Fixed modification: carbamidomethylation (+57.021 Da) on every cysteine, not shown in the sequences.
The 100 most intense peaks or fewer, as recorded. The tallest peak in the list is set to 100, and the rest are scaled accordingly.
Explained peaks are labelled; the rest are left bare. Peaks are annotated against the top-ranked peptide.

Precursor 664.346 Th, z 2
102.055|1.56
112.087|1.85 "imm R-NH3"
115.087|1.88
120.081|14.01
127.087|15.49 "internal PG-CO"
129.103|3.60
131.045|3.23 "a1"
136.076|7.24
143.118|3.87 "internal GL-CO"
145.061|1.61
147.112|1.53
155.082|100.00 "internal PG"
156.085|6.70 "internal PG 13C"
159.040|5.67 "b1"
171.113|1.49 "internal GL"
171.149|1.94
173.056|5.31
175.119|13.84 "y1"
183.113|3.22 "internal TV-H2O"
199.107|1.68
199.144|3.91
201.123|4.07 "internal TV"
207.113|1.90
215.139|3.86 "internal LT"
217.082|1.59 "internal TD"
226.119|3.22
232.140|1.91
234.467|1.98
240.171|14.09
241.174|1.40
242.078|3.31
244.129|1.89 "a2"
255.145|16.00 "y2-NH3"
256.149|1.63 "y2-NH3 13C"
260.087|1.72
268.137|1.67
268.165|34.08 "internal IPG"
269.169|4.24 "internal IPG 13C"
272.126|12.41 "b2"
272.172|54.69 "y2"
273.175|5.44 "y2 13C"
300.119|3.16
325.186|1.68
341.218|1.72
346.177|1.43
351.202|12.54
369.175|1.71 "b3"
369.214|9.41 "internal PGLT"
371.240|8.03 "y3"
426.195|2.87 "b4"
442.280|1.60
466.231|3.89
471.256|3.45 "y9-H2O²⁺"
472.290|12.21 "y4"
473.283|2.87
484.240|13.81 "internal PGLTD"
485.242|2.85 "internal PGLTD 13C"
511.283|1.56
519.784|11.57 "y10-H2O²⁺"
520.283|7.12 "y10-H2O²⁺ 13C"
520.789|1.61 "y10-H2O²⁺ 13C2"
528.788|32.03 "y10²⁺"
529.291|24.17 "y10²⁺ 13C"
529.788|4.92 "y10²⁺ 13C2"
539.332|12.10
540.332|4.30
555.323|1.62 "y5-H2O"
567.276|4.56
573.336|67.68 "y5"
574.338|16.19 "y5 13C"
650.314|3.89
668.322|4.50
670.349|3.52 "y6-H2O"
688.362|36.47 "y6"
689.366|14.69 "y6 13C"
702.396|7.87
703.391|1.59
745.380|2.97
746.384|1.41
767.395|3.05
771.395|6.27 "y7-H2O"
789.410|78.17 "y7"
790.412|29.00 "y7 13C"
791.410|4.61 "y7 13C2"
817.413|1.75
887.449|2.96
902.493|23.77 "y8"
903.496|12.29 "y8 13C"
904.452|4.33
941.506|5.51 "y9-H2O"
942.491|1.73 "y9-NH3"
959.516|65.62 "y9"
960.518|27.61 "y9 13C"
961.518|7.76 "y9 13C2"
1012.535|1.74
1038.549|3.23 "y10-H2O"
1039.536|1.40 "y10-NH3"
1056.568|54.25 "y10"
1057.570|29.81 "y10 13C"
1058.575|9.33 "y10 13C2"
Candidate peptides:
* (carb)-DIPGLTDTTVPR (99%)
Calculated monoisotopic mass: 1326.6779 Da | Backbone bonds with an ion: 11 of 11 | Protein: Small ribosomal subunit protein eS6 (RPS6, P62753) | Location: 120-131 | Organism: Homo sapiens | Precursor neutral mass: 1326.677 Da

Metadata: The sample under study is from Homo sapiens. Recorded for this sample: material: lung tissue; clinical group: lung squamous cell carcinoma tumor; method: label-free LC-MS/MS, Q Exactive, basic reversed-phase fractionation; fraction: bRPLC fraction 09. The peptides come from proteins digested with trypsin. Peptide fragmentation: HCD.